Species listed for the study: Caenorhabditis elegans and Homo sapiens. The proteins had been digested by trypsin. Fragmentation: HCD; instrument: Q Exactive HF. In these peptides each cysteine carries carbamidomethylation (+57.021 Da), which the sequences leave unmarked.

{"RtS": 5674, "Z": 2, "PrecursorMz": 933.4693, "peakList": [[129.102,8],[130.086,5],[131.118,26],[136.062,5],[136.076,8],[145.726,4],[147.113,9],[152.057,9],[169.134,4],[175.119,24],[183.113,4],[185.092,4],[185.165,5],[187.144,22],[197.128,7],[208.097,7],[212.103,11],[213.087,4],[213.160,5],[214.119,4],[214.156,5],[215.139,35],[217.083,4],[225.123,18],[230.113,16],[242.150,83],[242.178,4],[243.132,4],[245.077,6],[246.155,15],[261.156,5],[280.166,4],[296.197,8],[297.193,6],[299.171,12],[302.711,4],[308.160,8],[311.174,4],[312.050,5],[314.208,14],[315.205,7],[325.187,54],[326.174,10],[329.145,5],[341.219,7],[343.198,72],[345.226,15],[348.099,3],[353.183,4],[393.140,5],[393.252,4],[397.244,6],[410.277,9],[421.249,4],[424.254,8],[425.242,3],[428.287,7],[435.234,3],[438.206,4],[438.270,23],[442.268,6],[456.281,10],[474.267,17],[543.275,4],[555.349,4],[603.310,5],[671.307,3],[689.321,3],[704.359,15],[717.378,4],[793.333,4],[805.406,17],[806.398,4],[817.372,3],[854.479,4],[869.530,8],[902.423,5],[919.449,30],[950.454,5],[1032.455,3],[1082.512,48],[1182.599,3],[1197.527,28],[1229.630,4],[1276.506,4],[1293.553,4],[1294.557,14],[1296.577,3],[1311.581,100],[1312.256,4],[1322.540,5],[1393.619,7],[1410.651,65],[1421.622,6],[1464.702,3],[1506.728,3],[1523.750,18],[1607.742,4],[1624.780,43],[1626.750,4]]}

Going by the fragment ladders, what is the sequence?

For the precursor at m/z 933.4693 in charge state 2+, the neutral mass is 1864.924 Da.

y series, C-terminal end first, starting from the mass of water plus a proton (19.018):
y1 175.119: +156.101 = R
y2 246.155: +71.036 = A
y3 345.226: +99.071 = V
y4 474.267: +129.041 = E
y5 603.310: +129.043 = E
y6 704.359: +101.049 = T
y7 805.406: +101.047 = T
y8 919.449: +114.043 = N
y9 1082.512: +163.063 = Y
y11 1311.581: +229.069 = a gap that could be D + N
y12 1410.651: +99.070 = V
y14 1624.780: +214.129 = a gap that could be L/I + T
What is left from the last y ion to MH+: 241.15 = a gap that could be L/I + Q

The b ions, taken from the N-terminus, build up from a proton (1.007):
b2 242.150: +241.143 = a gap that could be L/I + Q
b3 343.198: +101.048 = T
b4 456.281: +113.083 = L/I
b5 555.349: +99.068 = V

These steps get as far as [241.143 Da]TLV[229.069 Da]YNTTEEVAR, leaving the gaps open. Each L may be isoleucine.

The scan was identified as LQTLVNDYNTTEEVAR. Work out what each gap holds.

LQ weighs 241.143, for the gap of 241.143.
ND weighs 229.070, for the gap of 229.069.
Whole peptide: calculated 1864.917 Da, measured 1864.924.

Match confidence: 99%
Labelled peaks: imm Y at 136.08, y1 at 175.12, int(LV-CO) at 185.17, int(TL-CO) at 187.14, int(TL-H2O) at 197.13, int(QT-H2O) at 212.10, int(LV) at 213.16, int(VN) at 214.12, a2 at 214.16, int(TL) at 215.14, b2-NH3 at 225.12, int(QT) at 230.11, b2 at 242.15, y2 at 246.16, int(TLV-H2O) at 296.20, int(TLV) at 314.21, a3 at 315.21, b3-H2O at 325.19, b3-NH3 at 326.17, int(VND) at 329.15, b3 at 343.20, y3 at 345.23, int(NDY) at 393.14, a4 at 428.29, b4-H2O at 438.27, int(QTLV) at 442.27, b4 at 456.28, y4 at 474.27, b5 at 555.35, y5 at 603.31, y6 at 704.36, y7 at 805.41, y8-NH3 at 902.42, y8 at 919.45, y9 at 1082.51, y11-NH3 at 1294.56, y11 at 1311.58, y12-NH3 at 1393.62, y12 at 1410.65, y14-NH3 at 1607.74, y14 at 1624.78